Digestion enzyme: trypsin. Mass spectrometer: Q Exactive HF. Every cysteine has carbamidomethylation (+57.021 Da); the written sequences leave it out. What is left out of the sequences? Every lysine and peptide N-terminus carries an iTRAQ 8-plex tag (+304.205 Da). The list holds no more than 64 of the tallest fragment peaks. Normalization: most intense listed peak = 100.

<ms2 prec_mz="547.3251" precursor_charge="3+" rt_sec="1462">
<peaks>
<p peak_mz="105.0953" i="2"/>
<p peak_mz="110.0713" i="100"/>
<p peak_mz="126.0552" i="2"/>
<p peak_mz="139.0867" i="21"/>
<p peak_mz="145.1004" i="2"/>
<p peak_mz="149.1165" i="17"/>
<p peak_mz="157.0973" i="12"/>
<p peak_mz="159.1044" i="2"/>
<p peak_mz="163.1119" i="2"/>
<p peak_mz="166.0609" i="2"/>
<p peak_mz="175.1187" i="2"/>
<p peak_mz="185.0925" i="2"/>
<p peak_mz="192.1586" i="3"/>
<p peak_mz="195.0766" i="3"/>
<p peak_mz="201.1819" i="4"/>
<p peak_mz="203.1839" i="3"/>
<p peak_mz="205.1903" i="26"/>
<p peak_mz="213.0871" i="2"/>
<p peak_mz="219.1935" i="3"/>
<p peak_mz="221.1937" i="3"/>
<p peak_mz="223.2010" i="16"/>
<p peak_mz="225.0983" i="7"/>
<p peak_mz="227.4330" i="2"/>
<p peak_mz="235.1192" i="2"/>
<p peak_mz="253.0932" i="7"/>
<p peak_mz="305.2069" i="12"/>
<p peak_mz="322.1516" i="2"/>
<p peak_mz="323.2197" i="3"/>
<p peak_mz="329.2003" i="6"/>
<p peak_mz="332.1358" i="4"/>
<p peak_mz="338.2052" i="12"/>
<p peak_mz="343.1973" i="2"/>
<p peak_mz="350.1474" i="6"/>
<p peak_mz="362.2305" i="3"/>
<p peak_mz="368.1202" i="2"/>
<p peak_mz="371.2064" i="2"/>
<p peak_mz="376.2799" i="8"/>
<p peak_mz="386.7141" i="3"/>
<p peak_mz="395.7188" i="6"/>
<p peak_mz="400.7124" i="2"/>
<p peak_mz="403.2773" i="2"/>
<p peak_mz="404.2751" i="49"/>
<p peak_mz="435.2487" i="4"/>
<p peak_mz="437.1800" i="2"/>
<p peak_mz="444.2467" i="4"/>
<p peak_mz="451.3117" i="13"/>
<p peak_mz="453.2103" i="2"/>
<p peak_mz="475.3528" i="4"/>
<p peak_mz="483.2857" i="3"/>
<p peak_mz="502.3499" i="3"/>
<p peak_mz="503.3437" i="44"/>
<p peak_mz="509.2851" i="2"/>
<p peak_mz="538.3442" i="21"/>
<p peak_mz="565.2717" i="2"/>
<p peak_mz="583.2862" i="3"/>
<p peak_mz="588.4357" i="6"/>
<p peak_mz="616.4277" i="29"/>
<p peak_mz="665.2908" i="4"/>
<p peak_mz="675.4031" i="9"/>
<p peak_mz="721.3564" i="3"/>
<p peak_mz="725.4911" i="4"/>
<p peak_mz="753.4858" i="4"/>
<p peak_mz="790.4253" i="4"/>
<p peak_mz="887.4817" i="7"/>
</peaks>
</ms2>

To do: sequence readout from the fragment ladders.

Taking the precursor at m/z 547.3251 with its charge of 3+, we get a neutral mass of 1638.953 Da.

y fragments, read from the C-terminus, starting with one water and one proton (19.018):
y1 451.3117: +432.2939 = K(+304.21)
y2 538.3442: +87.0325 = S
y3 675.4031: +137.0589 = H
y4 790.4253: +115.0222 = D
y5 887.4817: +97.0564 = P
Mass difference, last y ion to MH+: 752.48 = a gap, left open

Beginning at a proton (1.007), read the b ions from the N-terminus:
b1 404.2751: +403.2678 = V with the terminal +304.21
b2 503.3437: +99.0686 = V
b3 616.4277: +113.0840 = L/I
b4 753.4858: +137.0581 = H

The peptide in the match is VVLHPDHSK, at 1638.967 Da by calculation. These steps cannot tell L from I.

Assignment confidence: 99%
Interpreted peaks: [(110.0713, "imm(H)"), (404.2751, "b1"), (503.3437, "b2"), (616.4277, "b3"), (538.3442, "y2"), (451.3117, "y1"), (338.2052, "y3++"), (675.4031, "y3"), (376.2799, "a1"), (253.0932, "internal DH"), (887.4817, "y5"), (225.0983, "internal HS"), (329.2003, "y3-H2O++"), (588.4357, "a3"), (395.7188, "y4++"), (444.2467, "y5++"), (725.4911, "a4"), (790.4253, "y4"), (475.3528, "a2"), (753.4858, "b4"), (386.7141, "y4-H2O++"), (483.2857, "b6++"), (185.0925, "internal PD-CO"), (235.1192, "internal HP"), (213.0871, "internal PD")]